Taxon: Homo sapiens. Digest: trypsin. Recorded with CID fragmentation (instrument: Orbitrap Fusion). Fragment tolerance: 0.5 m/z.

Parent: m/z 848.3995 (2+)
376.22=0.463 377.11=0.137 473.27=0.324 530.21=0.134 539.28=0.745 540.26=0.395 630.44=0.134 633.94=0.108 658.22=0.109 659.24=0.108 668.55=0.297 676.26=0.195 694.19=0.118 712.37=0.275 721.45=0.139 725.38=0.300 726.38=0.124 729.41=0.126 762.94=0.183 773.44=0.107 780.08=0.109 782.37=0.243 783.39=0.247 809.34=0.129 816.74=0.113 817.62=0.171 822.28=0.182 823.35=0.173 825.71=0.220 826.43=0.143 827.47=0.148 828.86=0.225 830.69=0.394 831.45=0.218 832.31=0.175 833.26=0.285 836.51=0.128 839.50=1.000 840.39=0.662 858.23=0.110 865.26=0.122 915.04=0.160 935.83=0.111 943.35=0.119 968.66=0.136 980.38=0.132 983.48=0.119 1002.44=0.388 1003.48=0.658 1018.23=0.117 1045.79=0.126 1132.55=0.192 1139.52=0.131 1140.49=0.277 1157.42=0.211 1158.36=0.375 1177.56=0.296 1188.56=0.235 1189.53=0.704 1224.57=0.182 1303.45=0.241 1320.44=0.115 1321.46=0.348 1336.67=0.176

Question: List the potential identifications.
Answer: DGTSFGEYGGWYK[+229.1629] [very strong, 99%]

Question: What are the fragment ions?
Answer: 376.22: y1+, 539.28: y2+, 725.38: y3+, 782.37: y4+, 1002.44: y6+, 1188.56: y8+, 694.19: b7+, 1157.42: b11+, 1320.44: b12+, 676.26: b7-H2O+, 943.35: a10+, 377.11: y1+ isotope, 726.38: y3+ isotope

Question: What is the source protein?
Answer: Kinesin light chain 1 (KLC1, Q07866), residues 442 to 454.

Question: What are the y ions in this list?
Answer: y1, y2, y3, y4, y6 and y8.